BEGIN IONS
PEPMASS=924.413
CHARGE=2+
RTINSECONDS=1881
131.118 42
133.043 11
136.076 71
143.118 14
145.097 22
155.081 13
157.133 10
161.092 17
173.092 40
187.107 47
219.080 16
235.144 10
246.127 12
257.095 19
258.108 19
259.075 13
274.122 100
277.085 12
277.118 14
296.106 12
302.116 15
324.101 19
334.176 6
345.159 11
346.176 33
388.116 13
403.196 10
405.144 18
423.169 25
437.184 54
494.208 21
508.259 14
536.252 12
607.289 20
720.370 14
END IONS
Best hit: LC(cam)YVALDFEQEM(ox)ATAA
How sure: 85%
Molecular formula: C80H122N18O28S2; Theoretical neutral mass: 1846.8117 Da; Bond coverage: 6 of 15; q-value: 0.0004; Observed mass: 1846.811 Da
Peak assignments: imm C(cam) 133.04, imm Y 136.08, y2 161.09, a2 246.13, b2 274.12, internal YVA 334.18, internal QEM(ox) 405.14, internal C(cam)YV 423.17, b3 437.18, internal C(cam)YVA 494.21, a4 508.26, b4 536.25, b5 607.29, b6 720.37

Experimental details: The sample analysed here came from Homo sapiens. The sample: material: neutrophil extracellular trap proteins (nuclease-released); treatment: PMA (phorbol 12-myristate 13-acetate); dose: 50 nM; time: 4 h stimulation; medium: RPMI 1640 with 2% human AB serum. The peptides result from digestion with trypsin. Instrument = Q Exactive.